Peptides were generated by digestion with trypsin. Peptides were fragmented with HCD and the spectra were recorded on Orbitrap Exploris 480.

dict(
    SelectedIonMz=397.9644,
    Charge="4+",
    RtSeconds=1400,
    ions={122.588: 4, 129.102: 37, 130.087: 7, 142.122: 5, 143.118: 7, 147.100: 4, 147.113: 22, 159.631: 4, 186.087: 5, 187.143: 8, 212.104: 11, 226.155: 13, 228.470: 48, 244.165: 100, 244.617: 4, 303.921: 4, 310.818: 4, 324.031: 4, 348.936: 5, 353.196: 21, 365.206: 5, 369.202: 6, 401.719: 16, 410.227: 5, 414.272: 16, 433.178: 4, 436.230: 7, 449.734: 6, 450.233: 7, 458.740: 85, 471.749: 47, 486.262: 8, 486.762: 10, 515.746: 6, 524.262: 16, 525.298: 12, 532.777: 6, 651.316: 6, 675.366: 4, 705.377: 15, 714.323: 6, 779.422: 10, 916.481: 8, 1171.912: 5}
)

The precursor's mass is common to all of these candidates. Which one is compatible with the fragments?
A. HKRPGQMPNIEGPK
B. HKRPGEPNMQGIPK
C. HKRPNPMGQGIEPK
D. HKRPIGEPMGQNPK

Candidate B: HKRPGEPNMQGIPK.

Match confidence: 0.99
Assignments:
mz,ion
122.588,y2^2
129.102,y1-H2O
130.087,y1-NH3
147.113,y1
186.087,internal-QG
212.104,internal-PN
226.155,y2-H2O
244.165,y2
353.196,b6^2
401.719,b7^2
414.272,y4
449.734,b8-H2O^2
450.233,b8-NH3^2
458.740,b8^2
515.746,b9-NH3^2
524.262,b9^2
525.298,y5-NH3
705.377,b6
916.481,b8